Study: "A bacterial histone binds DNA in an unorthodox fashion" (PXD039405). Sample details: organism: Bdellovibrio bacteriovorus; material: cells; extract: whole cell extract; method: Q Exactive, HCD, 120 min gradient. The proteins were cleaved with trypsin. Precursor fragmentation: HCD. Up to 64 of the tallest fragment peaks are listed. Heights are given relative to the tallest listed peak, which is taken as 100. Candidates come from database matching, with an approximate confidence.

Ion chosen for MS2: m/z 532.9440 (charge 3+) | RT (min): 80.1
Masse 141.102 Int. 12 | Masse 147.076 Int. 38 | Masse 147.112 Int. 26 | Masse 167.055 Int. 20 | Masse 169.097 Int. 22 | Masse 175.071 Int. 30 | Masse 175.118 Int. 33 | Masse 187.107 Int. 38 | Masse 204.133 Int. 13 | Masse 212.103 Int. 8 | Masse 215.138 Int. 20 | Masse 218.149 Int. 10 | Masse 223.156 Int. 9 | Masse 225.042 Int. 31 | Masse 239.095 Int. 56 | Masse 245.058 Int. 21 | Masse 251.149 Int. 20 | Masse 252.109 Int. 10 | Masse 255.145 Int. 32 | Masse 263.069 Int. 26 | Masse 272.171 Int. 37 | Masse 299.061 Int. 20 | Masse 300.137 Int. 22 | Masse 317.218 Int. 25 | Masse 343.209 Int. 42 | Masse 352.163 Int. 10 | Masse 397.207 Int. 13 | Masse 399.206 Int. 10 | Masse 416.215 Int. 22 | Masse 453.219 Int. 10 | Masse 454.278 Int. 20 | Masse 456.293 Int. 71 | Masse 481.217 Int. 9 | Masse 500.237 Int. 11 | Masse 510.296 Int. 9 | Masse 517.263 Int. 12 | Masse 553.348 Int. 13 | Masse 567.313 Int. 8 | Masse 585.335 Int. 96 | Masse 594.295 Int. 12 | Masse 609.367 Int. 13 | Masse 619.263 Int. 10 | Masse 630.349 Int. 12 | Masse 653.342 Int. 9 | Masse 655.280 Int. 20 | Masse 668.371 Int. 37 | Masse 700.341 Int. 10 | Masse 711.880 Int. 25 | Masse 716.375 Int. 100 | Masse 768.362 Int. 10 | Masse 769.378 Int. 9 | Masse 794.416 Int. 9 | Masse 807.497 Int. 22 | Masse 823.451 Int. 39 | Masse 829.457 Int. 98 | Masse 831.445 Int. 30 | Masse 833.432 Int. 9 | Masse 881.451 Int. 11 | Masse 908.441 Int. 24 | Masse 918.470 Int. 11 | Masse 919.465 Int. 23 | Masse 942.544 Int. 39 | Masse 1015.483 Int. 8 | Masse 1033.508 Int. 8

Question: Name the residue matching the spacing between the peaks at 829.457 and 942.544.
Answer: A difference of 113.087 is observed; it matches leucine or isoleucine (L/I), residue mass 113.084.

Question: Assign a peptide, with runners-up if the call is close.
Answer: SSTQNHILMEIAPR, 99%

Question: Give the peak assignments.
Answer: 141.102 int AP-CO | 147.076 a2 | 169.097 int AP | 175.071 b2 | 175.118 y1 | 223.156 int HI-CO | 251.149 int HI | 252.109 int NH | 255.145 y2-NH3 | 272.171 y2 | 343.209 y3 | 456.293 y4 | 481.217 int TQNH | 585.335 y5 | 655.280 b6 | 711.880 y12++ | 716.375 y6 | 768.362 b7 | 829.457 y7 | 881.451 b8 | 942.544 y8

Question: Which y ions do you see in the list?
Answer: y1, y2, y3, y4, y5, y6, y7, y8 and y12.

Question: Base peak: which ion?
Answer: The identity of the m/z 716.375 peak is y6: the last 6 residues (MEIAPR), charge 1+.

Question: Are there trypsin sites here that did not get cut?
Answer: There are none.